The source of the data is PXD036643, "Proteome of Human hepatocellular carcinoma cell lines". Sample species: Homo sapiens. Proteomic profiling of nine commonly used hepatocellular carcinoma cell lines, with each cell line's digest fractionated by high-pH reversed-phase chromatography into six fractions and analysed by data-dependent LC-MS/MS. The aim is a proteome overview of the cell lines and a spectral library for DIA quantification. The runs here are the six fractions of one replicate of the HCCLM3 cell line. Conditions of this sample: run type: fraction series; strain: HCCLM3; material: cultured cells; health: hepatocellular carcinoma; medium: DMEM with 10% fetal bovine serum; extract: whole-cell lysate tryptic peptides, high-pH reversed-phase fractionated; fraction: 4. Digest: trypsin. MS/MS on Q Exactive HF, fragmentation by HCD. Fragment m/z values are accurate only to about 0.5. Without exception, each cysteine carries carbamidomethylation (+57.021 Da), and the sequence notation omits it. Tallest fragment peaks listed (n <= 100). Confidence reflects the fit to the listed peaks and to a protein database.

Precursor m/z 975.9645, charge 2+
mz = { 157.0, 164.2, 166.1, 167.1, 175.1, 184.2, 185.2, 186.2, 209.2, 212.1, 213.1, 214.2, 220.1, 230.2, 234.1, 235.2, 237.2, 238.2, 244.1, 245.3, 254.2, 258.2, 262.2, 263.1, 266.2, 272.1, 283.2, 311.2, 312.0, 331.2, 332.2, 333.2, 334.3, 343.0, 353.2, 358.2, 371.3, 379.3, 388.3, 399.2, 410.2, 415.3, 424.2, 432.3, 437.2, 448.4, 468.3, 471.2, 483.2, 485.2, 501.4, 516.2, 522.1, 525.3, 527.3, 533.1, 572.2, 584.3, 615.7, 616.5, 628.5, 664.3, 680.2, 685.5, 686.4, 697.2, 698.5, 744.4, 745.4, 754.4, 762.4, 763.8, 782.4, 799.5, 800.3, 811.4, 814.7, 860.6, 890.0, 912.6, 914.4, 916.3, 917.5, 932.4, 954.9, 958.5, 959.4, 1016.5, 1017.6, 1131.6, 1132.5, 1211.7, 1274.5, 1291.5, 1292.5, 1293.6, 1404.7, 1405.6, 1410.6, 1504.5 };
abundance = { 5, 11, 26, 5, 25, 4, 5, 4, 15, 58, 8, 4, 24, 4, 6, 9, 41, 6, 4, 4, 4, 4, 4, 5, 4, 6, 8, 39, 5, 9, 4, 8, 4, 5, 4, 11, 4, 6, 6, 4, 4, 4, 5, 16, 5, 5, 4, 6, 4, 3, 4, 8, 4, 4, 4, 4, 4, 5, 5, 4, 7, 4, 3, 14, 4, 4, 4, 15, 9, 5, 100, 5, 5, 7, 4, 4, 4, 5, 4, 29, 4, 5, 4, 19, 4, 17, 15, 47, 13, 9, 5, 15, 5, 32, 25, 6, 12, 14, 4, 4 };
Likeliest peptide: VHPNVICDGCNGPVVGTR - high
Elemental formula: C80H131N27O26S2 | Precursor mass error: -2.8 ppm | From protein: Sequestosome-1 (SQSTM1, Q13501) | Location: 122-139 | Taxon: Homo sapiens | Specificity: one end was not made by the enzyme
Peak labels: y1 175.1; a2 209.2; b2-17 220.1; b2 237.2; y2-18 258.2; y3 333.2; y4-17 415.3; y4 432.3; b4 448.4; y6 628.5; y7 685.5; y7 iso1 686.4; y8-17 782.4; y8 799.5; y10 1016.5; y10 iso1 1017.6; y11 1131.6; y11 iso1 1132.5; y12-17 1274.5; y12 1291.5; y12 iso1 1292.5; y13 1404.7